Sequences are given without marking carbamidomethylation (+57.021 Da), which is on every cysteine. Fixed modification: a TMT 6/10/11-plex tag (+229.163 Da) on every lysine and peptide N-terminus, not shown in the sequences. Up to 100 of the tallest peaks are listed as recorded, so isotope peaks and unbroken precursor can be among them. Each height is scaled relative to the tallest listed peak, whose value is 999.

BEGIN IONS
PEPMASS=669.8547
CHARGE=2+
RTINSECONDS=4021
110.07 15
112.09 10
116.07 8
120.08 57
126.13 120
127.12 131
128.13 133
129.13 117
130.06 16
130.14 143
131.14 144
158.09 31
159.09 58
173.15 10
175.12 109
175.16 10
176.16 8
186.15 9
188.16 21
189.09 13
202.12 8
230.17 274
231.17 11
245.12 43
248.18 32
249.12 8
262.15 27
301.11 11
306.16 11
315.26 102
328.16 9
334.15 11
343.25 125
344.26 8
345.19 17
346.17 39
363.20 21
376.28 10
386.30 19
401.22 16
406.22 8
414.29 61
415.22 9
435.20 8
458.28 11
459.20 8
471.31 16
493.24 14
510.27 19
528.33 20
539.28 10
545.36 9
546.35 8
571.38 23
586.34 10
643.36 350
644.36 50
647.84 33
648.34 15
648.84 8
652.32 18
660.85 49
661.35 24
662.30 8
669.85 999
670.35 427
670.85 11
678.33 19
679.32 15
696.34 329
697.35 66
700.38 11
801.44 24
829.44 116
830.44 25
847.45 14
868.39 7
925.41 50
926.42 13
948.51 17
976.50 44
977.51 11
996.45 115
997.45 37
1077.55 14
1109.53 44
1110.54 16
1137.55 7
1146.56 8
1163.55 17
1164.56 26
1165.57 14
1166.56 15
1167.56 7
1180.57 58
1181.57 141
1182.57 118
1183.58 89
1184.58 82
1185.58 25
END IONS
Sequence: LAGGDWFTSR, probability 0.99
Chemical formula: C58[13C]4H92N15[15N]O17
Calculated monoisotopic mass: 1337.6931 Da
Matched intensity: 82%
Bonds covered: 9 of 9
Observed mass: 1337.695 Da
Order not shown by the fragments: none
Ion assignments: 112.09 immonium R-NH3; 120.08 immonium F; 126.13 reporter ion; 127.12 reporter ion; 128.13 reporter ion; 129.13 reporter ion; 130.14 reporter ion; 131.14 reporter ion; 158.09 y1-NH3; 159.09 immonium W; 175.12 y1; 189.09 int TS; 230.17 cleaved tag; 231.17 cleaved tag 13C; 245.12 y2-NH3; 249.12 int FT; 262.15 y2; 301.11 int AGGD; 306.16 int WF-CO; 315.26 a1; 334.15 int WF; 343.25 b1; 344.26 b1 13C; 346.17 y3-NH3; 363.20 y3; 386.30 a2; 414.29 b2; 435.20 int WFT; 471.31 b3; 493.24 y4-NH3; 510.27 y4; 528.33 b4; 643.36 b5; 644.36 b5 13C; 660.85 precursor-H2O^2; 661.35 precursor-H2O^2 13C; 669.85 precursor^2; 670.35 precursor^2 13C; 670.85 precursor^2 13C2; 678.33 y5-H2O; 679.32 y5-NH3; 696.34 y5; 697.35 y5 13C; 801.44 a6; 829.44 b6; 830.44 b6 13C; 868.39 y7; 925.41 y8; 926.42 y8 13C; 948.51 a7; 976.50 b7; 977.51 b7 13C; 996.45 y9; 997.45 y9 13C; 1077.55 b8

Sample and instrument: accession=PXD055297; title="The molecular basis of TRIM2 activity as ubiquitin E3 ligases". The study's record names Homo sapiens and Mus musculus. Lysis, reduction/alkylation, SP3 trypsin digestion, TMT isobaric labelling, pooling, offline high pH reversed-phase fractionation; nanoLC C18 with DDA on Orbitrap Fusion Lumos, positive mode. Recorded for this sample: method: TMT isobaric labelling, high pH reversed-phase fractionation, nanoLC-MS/MS DDA; fraction: fraction 3. Protease used: trypsin. Fragmentation: HCD.